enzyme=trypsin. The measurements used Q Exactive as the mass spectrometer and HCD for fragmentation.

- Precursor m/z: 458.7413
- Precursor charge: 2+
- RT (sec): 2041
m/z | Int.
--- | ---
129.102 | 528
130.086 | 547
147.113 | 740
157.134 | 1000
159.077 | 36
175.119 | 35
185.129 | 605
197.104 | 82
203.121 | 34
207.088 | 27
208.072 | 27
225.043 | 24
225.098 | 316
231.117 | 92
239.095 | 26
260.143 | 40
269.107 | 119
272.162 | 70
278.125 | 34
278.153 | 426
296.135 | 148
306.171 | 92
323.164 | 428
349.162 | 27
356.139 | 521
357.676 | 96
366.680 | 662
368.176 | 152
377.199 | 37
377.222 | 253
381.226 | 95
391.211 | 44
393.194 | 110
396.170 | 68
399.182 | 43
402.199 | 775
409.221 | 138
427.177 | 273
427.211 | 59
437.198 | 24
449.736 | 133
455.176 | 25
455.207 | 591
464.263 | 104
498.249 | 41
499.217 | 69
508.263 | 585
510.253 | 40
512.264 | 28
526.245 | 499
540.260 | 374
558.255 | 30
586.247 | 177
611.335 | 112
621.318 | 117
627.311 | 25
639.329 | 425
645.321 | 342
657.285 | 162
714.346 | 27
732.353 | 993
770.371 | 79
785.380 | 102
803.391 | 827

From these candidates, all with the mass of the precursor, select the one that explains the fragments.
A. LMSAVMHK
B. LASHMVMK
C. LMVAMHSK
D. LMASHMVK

B (LASHMVMK). Matches among the b and y ions: 4 for A, 16 for B, 4 for C and 6 for D.

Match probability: 0.99
Annotated peaks: a2 = 157.134; y6 = 732.353; y7 = 803.391; y7^2+ = 402.199; y1 = 147.113; y6^2+ = 366.680; b2 = 185.129; int. SHMV = 455.207; y4 = 508.263; y1-NH3 = 130.086; y1-H2O = 129.102; int. SHM = 356.139; y5^2+ = 323.164; y2 = 278.153; b6 = 639.329; b5 = 540.260; y5 = 645.321; int. SH = 225.098; int. ASHM = 427.177; y3 = 377.222; int. HMV = 368.176; int. ASH = 296.135; b4 = 409.221; precursor-H2O^2+ = 449.736; int. HM = 269.107; b6-H2O = 621.318; a6 = 611.335; y7-H2O^2+ = 393.194; y7-H2O = 785.380; y6-H2O^2+ = 357.676; a4 = 381.226; int. MV = 231.117; int. SH-CO = 197.104; b7 = 770.371; b3 = 272.162; int. HMVM = 499.217; b4-H2O = 391.211; y2-H2O = 260.143; int. AS = 159.077; int. MV-CO = 203.121; int. ASH-H2O = 278.125; a5 = 512.264; y6-H2O = 714.346; int. SH-H2O = 207.088